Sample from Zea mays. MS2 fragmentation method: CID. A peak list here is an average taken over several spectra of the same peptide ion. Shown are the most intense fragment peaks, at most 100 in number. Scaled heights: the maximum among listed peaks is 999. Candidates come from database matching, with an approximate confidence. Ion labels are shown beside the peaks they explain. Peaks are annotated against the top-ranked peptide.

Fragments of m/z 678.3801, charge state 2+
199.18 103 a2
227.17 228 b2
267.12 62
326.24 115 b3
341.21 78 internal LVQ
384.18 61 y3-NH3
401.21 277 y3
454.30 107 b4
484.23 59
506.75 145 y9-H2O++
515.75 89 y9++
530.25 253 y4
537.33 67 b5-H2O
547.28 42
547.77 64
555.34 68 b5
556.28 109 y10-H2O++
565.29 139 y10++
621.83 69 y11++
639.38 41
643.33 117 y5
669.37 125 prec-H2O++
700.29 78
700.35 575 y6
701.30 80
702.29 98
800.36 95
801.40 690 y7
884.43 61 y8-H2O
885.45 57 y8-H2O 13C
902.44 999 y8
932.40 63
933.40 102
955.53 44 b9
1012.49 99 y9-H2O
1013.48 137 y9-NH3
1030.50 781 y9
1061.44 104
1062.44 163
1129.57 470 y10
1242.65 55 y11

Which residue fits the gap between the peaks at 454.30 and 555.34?
The match is threonine (T): gap 101.04, residue mass 101.05.

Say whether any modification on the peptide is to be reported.
No reportable modification.

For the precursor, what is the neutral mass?
1354.746 Da. Working: subtract the proton mass 1.00728 from the m/z, then multiply by 2.

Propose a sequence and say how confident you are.
* ILVQTTGLEPER (0.99)